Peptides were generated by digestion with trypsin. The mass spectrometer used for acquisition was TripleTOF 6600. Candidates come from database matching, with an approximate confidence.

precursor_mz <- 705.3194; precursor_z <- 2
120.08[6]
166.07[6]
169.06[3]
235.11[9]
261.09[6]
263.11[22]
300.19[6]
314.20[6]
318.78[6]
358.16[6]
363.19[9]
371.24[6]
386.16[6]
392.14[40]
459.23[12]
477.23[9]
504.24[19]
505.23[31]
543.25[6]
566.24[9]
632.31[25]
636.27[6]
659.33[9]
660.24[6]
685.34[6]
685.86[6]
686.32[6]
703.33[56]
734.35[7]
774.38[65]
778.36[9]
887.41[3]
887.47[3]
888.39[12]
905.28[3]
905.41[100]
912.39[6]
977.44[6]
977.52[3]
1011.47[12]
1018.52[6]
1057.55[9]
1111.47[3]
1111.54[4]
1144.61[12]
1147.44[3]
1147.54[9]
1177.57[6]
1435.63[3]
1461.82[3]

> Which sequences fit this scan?
FDELMAAQAEER
P(correct): 0.99

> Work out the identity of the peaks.
235.11	a2
263.11	b2
358.16	internal-DEL
392.14	b3
504.24	y4
505.23	b4
632.31	y5
636.27	b5
685.34	y6-H2O
686.32	y6-NH3
703.33	y6
774.38	y7
778.36	b7
887.41	y8-H2O
888.39	b8-H2O
905.41	y8
977.44	b9
1018.52	y9
1147.54	y10